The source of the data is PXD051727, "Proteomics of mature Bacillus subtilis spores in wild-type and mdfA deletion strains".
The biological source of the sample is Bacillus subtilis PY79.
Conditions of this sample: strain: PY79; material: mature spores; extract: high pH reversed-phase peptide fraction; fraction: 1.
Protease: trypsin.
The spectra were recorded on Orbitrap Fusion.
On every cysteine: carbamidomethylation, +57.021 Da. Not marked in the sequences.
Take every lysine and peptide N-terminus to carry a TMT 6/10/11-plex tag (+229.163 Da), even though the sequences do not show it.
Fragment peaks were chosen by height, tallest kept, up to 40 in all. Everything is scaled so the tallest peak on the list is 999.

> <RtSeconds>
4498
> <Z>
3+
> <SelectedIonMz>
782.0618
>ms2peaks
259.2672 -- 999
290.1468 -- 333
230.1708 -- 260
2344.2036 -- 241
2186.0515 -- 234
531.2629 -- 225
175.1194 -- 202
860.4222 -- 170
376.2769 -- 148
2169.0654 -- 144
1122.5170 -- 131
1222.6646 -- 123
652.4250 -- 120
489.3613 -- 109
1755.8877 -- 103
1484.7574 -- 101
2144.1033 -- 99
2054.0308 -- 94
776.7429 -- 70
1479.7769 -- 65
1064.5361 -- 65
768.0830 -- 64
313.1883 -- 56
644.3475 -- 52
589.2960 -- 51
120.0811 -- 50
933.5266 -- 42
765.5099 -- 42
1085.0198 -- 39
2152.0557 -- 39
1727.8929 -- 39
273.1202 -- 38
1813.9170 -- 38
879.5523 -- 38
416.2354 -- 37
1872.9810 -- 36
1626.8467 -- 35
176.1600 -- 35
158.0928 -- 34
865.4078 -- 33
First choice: GEDLTDFDKFEALDDR
Posterior probability: 99%
Mods: only the fixed ones
Chemical formula: C97[13C]8H160N22[15N]2O36
Theoretical neutral mass: 2343.1636 Da
Precursor mass error: -0.0 ppm
Share of listed intensity explained: 45%
Protein match: Serine--tRNA ligase (serS, P37464)
Protein positions: 22-37
Protein's organism: Bacillus subtilis
Order not fixed by the main ion series: G1-E2, T5-D6, F7-D8, A12-D14
Peak labels: 120.0811 (imm(F)), 158.0928 (y1-NH3), 175.1194 (y1), 230.1708 (tag ion), 273.1202 (y2-NH3), 290.1468 (y2), 416.2354 (b2), 531.2629 (b3), 589.2960 (y5), 644.3475 (b4), 860.4222 (b6), 865.4078 (y7), 1122.5170 (b8), 1222.6646 (y8), 1479.7769 (b9), 1484.7574 (y10), 1626.8467 (b10), 1727.8929 (a11), 1755.8877 (b11), 1813.9170 (y13), 2152.0557 (b15-H2O)